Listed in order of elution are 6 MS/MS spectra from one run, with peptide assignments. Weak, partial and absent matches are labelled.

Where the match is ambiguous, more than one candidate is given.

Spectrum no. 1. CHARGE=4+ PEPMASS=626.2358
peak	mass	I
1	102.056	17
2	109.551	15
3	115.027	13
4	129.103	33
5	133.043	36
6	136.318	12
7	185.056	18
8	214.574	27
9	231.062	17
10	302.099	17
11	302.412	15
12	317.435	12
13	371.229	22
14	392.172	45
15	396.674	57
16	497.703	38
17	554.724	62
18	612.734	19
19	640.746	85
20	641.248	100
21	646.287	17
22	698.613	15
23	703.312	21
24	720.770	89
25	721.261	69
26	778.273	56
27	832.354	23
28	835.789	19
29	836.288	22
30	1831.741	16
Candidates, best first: {"KLEC[Carbamidomethyl]N[Deamidated]GEN[Deamidated]DC[Carbamidomethyl]GDNSDERDC[Carbamidomethyl]GR": "95%"}
Chemical formula: C91H144N32O45S3
Bond coverage: 11 of 20
Source protein: Complement component C6 (C6, P13671)
Protein's organism: Homo sapiens
What each peak is:
102.056 imm(E)
133.043 imm(C(cam))
231.062 internal N[Deamidated]D
302.099 internal N[Deamidated]GE
371.229 b3
392.172 y3
396.674 y6²⁺
497.703 y8²⁺
554.724 y9²⁺
640.746 y11²⁺
641.248 y11²⁺ isotope
646.287 b5
703.312 b6
720.770 y12²⁺
778.273 y13²⁺
832.354 b7
835.789 y14²⁺
836.288 y14²⁺ isotope

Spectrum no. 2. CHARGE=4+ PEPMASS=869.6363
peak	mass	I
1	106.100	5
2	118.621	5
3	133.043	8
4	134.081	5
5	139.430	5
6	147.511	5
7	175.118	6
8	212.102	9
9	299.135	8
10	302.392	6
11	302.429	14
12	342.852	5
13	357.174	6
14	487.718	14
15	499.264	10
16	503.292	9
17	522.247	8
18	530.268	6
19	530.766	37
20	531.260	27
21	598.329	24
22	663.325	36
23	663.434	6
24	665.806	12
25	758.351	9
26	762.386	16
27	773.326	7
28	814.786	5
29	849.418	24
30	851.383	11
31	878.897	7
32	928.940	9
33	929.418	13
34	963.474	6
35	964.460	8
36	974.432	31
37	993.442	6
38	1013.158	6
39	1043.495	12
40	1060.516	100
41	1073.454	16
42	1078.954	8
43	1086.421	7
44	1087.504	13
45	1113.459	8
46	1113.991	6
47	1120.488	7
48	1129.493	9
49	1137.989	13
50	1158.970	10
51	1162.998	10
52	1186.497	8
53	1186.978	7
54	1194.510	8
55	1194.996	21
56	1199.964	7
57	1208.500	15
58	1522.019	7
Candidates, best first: {"ANK[Carbamidomethyl]QVC[Carbamidomethyl]TDINEC[Carbamidomethyl]ETGQHNC[Carbamidomethyl]VPNSVC[Carbamidomethyl]INTR": "70%"}
What each peak is:
133.043 imm(C(cam))
175.118 y1
212.102 internal PN
299.135 internal PNS
357.174 internal INE
487.718 b8²⁺
499.264 b4
503.292 y4
522.247 y9-NH3²⁺
530.766 y9²⁺
598.329 b5
663.325 y5
665.806 b11²⁺
758.351 b6
762.386 y6
849.418 y7
928.940 y16²⁺
963.474 y8
974.432 b8
993.442 y17²⁺
1043.495 y9-NH3
1060.516 y9
1073.454 y18²⁺
1078.954 b18²⁺
1087.504 b9
1129.493 y19-NH3²⁺
1137.989 y19²⁺
1158.970 b19²⁺
1186.497 y20-NH3²⁺
1194.996 y20²⁺
1208.500 b20²⁺

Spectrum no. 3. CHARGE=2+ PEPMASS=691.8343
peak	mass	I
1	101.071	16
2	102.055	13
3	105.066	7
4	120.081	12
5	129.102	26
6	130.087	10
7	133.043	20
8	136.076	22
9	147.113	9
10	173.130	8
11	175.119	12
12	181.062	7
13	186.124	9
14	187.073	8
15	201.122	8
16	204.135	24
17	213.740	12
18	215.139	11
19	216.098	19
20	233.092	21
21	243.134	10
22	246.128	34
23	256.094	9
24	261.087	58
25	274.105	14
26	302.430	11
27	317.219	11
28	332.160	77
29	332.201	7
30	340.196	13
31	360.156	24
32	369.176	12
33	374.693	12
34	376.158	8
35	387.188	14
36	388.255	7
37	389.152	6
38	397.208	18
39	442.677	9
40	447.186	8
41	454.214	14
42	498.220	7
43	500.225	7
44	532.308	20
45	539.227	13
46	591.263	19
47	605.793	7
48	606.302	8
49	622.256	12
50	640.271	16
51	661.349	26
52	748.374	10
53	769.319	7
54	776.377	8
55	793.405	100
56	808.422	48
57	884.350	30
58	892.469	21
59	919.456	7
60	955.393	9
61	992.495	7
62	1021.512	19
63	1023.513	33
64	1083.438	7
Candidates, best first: {"D[Dehydrated]YVSQFEGSALGK": "90%"}
Chemical formula: C62H91N15O21
Bond coverage: 10 of 12
Source protein: Apolipoprotein A-I (APOA1, P02647)
Protein's organism: Homo sapiens
What each peak is:
101.071 imm(Q)
102.055 imm(E)
120.081 imm(F)
129.102 y1-H2O
130.087 y1-NH3
136.076 imm(Y)
147.113 y1
186.124 y2-H2O
204.135 y2
216.098 internal GSA
233.092 a2
256.094 internal EGS-H2O
261.087 b2
274.105 internal EGS
317.219 y3
332.160 a3
360.156 b3
388.255 y4
447.186 b4
532.308 y6
661.349 y7
808.422 y8
919.456 y9-NH3
1023.513 y10

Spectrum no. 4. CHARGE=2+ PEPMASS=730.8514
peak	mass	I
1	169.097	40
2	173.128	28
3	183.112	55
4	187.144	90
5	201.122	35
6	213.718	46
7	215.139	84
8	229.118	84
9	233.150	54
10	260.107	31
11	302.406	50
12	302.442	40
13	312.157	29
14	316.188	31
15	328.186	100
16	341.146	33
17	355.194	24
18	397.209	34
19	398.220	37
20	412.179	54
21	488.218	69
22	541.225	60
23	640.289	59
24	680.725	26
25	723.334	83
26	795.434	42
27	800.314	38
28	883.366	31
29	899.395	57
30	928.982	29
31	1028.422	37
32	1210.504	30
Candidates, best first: {"IDVC[Carbamidomethyl]PENAEVTLT": "99%"}
Chemical formula: C61H101N15O24S
Bond coverage: 5 of 12
What each peak is:
201.122 a2
215.139 y2-H2O
229.118 b2
233.150 y2
316.188 y3-H2O
328.186 b3
341.146 internal PEN
488.218 b4
541.225 internal PENAE
640.289 internal PENAEV
899.395 b8

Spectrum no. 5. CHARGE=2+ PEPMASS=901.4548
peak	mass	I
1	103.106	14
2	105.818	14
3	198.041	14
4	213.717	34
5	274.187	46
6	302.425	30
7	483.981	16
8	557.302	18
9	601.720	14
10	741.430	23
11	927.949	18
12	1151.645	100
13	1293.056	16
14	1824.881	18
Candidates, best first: {"ETGDTFPDVVAIAPDVR": "90%"}
Chemical formula: C79H124N20O28
Bond coverage: 4 of 16
Source protein: N-acetylmuramoyl-L-alanine amidase (PGLYRP2, Q96PD5)
Protein's organism: Homo sapiens
What each peak is:
274.187 y2
557.302 y5
741.430 y7
1151.645 y11

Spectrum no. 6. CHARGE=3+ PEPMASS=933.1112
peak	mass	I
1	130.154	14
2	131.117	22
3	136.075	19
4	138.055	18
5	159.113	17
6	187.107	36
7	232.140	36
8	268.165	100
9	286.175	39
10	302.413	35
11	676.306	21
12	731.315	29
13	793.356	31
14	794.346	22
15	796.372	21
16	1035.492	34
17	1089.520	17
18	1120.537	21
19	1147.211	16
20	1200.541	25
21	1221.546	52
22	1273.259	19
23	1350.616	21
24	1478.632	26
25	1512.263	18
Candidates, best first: {"VSVLC[Carbamidomethyl]QENYLIQEGEEITC[Carbamidomethyl]K[Carbamidomethyl]DGR": "35%"}
What each peak is:
136.075 imm(Y)
159.113 a2
187.107 b2
232.140 y2
268.165 b3-H2O
286.175 b3
731.315 y12-NH3²⁺
793.356 y6
796.372 y13²⁺
1035.492 y8
1221.546 y10
1350.616 y11
1478.632 y12

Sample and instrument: Sample source (organism): Homo sapiens. Sample conditions: material: synovial fluid; clinical group: knee osteoarthritis. The enzyme used for digestion was trypsin. Fragmentation by HCD; spectra measured on Q Exactive HF-X.